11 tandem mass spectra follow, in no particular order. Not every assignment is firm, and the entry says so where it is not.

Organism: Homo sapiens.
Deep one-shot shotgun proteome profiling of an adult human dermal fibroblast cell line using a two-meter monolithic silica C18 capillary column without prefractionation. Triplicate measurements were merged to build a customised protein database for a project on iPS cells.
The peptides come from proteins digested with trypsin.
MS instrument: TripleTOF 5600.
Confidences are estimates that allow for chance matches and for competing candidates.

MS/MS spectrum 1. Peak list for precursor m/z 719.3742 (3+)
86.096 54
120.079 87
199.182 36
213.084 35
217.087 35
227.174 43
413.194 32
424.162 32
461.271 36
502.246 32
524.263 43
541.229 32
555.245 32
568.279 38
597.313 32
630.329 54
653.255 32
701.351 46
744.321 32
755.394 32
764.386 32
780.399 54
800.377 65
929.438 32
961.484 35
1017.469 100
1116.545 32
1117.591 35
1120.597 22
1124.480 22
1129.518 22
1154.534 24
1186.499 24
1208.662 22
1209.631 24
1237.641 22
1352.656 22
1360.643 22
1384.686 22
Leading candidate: KHFPSVNWLISYSKYMR
Conf.: 60%
Other contenders: other (40%)
Measured neutral mass: 2155.101 Da
Fragment matches:
L/I immonium 86.096
F immonium 120.079
y8++ 524.263
b5+ 597.313
b13++ 780.399

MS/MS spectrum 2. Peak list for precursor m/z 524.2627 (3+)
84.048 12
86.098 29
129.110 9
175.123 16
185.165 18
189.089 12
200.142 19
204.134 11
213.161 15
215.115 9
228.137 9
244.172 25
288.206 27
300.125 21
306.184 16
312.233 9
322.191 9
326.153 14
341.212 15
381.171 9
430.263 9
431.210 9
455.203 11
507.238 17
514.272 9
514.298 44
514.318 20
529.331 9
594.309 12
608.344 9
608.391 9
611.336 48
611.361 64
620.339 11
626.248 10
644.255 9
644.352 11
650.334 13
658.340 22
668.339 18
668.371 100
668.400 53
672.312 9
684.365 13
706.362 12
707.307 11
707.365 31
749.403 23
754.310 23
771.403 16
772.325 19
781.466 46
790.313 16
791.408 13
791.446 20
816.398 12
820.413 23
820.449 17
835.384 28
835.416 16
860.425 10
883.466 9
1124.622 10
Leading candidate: DTTEGGTQIGPPEIR
Conf.: 90%
Elemental formula: C65H107N19O26
Protein match: Protein AHNAK2 (AHNAK2, Q8IVF2)
Position in protein: 469-483
Measured neutral mass: 1569.766 Da
Order not shown by the fragments: D1-E4, G5-Q8, P12-E13
Fragment matches:
L/I immonium 86.098
y1+ 175.123
a2+ 189.089
y2+ 288.206
b3-H2O+ 300.125
y5++ 306.184
y4+ 514.298
y5+ 611.361
b7-H2O+ 644.255
y6+ 668.371
b8-H2O+ 772.325
y7+ 781.466
b8+ 790.313
y11+ 1124.622

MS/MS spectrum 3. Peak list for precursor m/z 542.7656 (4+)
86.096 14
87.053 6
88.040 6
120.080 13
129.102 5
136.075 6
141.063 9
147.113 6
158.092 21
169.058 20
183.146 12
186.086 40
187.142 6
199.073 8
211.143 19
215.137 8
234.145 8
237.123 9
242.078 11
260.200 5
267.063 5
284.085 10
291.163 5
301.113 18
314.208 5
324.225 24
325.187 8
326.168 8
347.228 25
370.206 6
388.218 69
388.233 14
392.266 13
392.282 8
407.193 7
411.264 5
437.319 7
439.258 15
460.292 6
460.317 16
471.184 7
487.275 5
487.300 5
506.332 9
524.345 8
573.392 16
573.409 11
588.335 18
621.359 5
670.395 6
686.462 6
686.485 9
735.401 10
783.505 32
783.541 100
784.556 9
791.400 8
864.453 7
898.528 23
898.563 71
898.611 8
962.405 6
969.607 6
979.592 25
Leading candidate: ITYGETGGNSPVQEFTVPGSK
Conf.: 90%
Elemental formula: C95H146N24O34
Protein match: Fibronectin (FN1, P02751)
Position in protein: 1571-1591
Measured neutral mass: 2167.033 Da
Order not shown by the fragments: I1-T2, Y3-Q13, T16-V17
Fragment matches:
L/I immonium 86.096
F immonium 120.080
y1-H2O+ 129.102
Y immonium 136.075
y1+ 147.113
a2+ 187.142
b2+ 215.137
y2+ 234.145
y3+ 291.163
y4-H2O+ 370.206
y4+ 388.218
y6+ 588.335
y7+ 735.401
y8+ 864.453

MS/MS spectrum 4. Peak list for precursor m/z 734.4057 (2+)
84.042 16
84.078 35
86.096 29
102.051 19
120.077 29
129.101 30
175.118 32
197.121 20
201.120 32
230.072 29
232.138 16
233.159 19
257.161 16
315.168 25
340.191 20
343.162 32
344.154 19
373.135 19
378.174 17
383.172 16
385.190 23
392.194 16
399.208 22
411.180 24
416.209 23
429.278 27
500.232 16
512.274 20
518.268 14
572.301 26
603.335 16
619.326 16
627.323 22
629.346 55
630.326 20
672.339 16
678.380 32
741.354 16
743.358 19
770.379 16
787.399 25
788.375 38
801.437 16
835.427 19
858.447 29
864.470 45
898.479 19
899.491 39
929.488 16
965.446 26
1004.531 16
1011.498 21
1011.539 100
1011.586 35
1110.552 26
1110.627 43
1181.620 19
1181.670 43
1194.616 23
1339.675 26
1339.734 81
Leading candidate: KGTAVFWYNLLR
Conf.: 99%
Elemental formula: C71H106N18O16
Protein match: Prolyl 4-hydroxylase subunit alpha-2 (P4HA2, O15460)
Position in protein: 480-491
Measured neutral mass: 1466.797 Da
Order not shown by the fragments: G2-T3, Y8-L11
Fragment matches:
L/I immonium 86.096
y1+ 175.118
b4-H2O+ 340.191
y5+ 678.380
y6+ 864.470
y7+ 1011.539
y8+ 1110.627
y9+ 1181.670
y11+ 1339.734

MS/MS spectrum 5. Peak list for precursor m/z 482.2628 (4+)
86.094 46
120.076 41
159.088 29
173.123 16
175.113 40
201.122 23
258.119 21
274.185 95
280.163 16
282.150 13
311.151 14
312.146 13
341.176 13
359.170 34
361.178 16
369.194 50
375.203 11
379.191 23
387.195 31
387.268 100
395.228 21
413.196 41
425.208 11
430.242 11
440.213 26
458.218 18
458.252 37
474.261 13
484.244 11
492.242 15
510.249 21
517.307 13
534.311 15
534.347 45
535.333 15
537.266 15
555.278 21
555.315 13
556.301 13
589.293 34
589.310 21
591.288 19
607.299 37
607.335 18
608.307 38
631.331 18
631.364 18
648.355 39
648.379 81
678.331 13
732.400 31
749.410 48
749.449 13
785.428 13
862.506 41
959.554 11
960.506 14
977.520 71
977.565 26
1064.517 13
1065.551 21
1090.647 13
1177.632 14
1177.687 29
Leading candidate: VTWAPPPSIDLTNFLVR
Conf.: 99%
Elemental formula: C91H140N22O24
Protein match: Fibronectin (FN1, P02751)
Position in protein: 1376-1392
Measured neutral mass: 1925.022 Da
Order not shown by the fragments: V1-T2, A4-P7, V16-R17
Fragment matches:
L/I immonium 86.094
b2+ 201.122
y2+ 274.185
int. TWA 359.170
b3-H2O+ 369.194
int. NFL 375.203
b3+ 387.195
y3+ 387.268
int. PPSI 395.228
y4-NH3+ 517.307
y4+ 534.347
y5-NH3+ 631.364
y5+ 648.379
y6-NH3+ 732.400
b7+ 749.410
y7+ 862.506
y8-NH3+ 960.506
y8+ 977.520
b10+ 1064.517
y9+ 1090.647
b11+ 1177.632

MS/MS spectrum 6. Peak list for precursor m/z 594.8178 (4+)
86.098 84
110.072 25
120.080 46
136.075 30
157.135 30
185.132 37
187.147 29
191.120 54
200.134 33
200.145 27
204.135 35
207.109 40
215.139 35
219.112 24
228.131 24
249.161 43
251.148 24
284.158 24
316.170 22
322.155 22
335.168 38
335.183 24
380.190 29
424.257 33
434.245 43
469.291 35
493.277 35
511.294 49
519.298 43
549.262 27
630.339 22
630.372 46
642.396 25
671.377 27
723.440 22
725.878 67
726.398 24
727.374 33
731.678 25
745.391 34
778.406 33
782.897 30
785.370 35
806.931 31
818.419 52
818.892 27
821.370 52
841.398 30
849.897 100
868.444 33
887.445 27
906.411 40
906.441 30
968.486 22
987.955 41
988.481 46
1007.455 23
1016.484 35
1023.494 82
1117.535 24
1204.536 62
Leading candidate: NITLSLVANPSHLEAADPVVMGK
Conf.: 90%
Elemental formula: C104H174N28O33S
Protein match: 2-oxoglutarate dehydrogenase complex component E1 (OGDH, Q02218)
Position in protein: 365-387
Measured neutral mass: 2375.242 Da
Order not shown by the fragments: N1-I2, T3-V7, P10-A16, P18-V19, G22-K23
Fragment matches:
L/I immonium 86.098
H immonium 110.072
y2+ 204.135
b2+ 228.131
y3+ 335.168
b4-H2O+ 424.257
y4+ 434.245
b5-H2O+ 511.294
y6+ 630.372
b7-H2O+ 723.440
y14++ 725.878
y7-H2O+ 727.374
y7+ 745.391
y15++ 782.897
y16++ 818.419

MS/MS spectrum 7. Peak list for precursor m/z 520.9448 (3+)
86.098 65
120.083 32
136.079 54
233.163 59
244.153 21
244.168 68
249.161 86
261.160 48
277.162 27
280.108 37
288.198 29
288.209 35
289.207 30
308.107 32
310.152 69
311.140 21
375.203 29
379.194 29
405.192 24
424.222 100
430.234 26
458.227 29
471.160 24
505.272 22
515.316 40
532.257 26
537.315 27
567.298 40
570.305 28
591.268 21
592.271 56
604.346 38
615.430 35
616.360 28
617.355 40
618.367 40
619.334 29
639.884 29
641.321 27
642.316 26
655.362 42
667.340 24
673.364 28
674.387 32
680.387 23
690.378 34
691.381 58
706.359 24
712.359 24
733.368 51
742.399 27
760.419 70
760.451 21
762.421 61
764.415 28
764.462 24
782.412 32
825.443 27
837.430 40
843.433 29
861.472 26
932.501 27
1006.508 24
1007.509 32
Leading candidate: LFYIYTSGTTGLPK
Conf.: 99%
Elemental formula: C75H113N15O21
Measured neutral mass: 1559.813 Da
Order not shown by the fragments: L1-F2, S7-G8, T10-L12, P13-K14
Fragment matches:
L/I immonium 86.098
F immonium 120.083
Y immonium 136.079
a2+ 233.163
y2+ 244.168
y5-H2O++ 249.161
b2+ 261.160
b3+ 424.222
y5+ 515.316
b4+ 537.315
y6+ 616.360
y8-H2O+ 742.399
y8+ 760.419
y9+ 861.472
y10-H2O+ 1006.508
y10-NH3+ 1007.509

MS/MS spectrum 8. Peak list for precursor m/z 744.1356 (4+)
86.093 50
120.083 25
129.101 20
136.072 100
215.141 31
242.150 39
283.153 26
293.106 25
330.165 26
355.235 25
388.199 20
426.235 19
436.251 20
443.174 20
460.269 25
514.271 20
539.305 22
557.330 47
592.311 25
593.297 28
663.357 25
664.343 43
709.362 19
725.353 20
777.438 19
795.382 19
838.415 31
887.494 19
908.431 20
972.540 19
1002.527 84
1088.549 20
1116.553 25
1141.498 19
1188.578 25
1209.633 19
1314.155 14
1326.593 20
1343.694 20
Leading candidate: LGLALNFSVFYYEILNNPELAC[Carbamidomethyl]TLAK
Conf.: 60%
Other contenders: other (40%)
Measured neutral mass: 2972.513 Da
Fragment matches:
F immonium 120.083
y1-H2O+ 129.101
int. GLA 242.150
b4+ 355.235
y5+ 592.311
y6+ 663.357
y9+ 1002.527
y10+ 1116.553
y12+ 1343.694

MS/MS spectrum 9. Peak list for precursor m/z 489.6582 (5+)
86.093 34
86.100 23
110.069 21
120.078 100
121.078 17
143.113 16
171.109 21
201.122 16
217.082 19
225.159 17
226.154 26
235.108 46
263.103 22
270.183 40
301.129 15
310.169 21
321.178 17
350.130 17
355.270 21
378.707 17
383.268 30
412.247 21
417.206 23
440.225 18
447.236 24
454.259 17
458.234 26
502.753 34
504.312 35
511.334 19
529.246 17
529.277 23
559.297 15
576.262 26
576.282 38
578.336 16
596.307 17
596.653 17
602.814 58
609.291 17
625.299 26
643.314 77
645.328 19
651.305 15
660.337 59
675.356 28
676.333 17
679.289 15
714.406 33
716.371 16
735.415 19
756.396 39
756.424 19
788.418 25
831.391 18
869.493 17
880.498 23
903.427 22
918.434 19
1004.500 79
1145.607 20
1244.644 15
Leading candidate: VAVIQFSDDPKVEFLLNAHSSK
Conf.: 99%
Elemental formula: C111H174N28O34
Protein match: Collagen alpha-3(VI) chain (COL6A3, P12111)
Position in protein: 1271-1292
Measured neutral mass: 2443.255 Da
Order not shown by the fragments: V1-V3, S7-D9, P10-K11, E13-F14, S20-K22
Fragment matches:
L/I immonium 86.100
H immonium 110.069
F immonium 120.078
b3+ 270.183
y3+ 321.178
a4+ 355.270
y7++ 378.707
b4+ 383.268
y4-H2O+ 440.225
y4+ 458.234
b5+ 511.334
y5+ 529.277
y16+++ 596.307
y6-H2O+ 625.299
y6+ 643.314
y17+++ 645.328
y13++ 735.415
y7+ 756.396
b14++ 788.418
y8+ 869.493
y10+ 1145.607
y11+ 1244.644

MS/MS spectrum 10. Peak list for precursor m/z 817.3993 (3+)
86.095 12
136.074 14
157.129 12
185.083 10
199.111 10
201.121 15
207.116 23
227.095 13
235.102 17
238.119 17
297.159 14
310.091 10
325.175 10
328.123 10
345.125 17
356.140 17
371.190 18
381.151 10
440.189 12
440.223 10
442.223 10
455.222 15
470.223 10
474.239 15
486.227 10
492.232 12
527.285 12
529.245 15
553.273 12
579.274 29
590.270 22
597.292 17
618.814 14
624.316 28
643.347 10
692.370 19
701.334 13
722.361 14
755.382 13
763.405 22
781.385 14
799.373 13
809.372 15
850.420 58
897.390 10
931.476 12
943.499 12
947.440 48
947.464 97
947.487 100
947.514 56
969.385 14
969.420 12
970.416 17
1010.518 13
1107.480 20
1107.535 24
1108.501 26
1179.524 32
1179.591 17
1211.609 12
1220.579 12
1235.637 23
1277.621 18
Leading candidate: AIQESLLTSTEGLC[Carbamidomethyl]PSALSETSR
Conf.: 90%
Elemental formula: C101H172N28O40S
Protein match: Ankyrin repeat domain-containing protein 13A (ANKRD13A, Q8IZ07)
Position in protein: 527-549
Measured neutral mass: 2449.176 Da
Order not shown by the fragments: A1-E4, S5-S9, T10-E11, E20-R23
Fragment matches:
L/I immonium 86.095
int. IQE 371.190
b4+ 442.223
y9++ 474.239
y4+ 492.232
y5+ 579.274
y6+ 692.370
y7+ 763.405
y8+ 850.420
b9+ 943.499
y9+ 947.487
y10+ 1107.480
y11+ 1220.579
y12+ 1277.621

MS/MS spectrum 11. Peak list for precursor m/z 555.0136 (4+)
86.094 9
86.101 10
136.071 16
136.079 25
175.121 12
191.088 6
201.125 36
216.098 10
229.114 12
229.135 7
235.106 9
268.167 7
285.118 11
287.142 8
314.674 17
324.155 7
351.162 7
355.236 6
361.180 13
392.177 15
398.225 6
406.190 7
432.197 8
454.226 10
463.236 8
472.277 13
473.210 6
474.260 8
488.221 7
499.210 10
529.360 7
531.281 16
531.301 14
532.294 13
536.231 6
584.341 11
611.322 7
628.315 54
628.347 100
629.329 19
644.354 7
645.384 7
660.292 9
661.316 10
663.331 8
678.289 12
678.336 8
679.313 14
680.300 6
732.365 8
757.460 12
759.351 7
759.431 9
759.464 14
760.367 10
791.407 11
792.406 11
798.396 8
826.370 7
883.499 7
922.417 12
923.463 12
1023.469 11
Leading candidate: DLYANTVLSGGSTM[Oxidation]YPGIADR
Conf.: 90%
Elemental formula: C95H149N25O34S
Protein match: Beta-actin-like protein 2 (ACTBL2, Q562R1)
Position in protein: 293-313
Measured neutral mass: 2216.025 Da
Order not shown by the fragments: D1-L2, A4-M14, A19-D20
Fragment matches:
L/I immonium 86.094
y1+ 175.121
a2+ 201.125
b2+ 229.114
y6++ 314.674
y3+ 361.180
b3+ 392.177
int. PGIAD 454.226
y4+ 474.260
y5+ 531.281
y6-NH3+ 611.322
y6+ 628.347
b6-H2O+ 660.292
b7-H2O+ 759.351
y7+ 791.407
y7+ iso1 792.406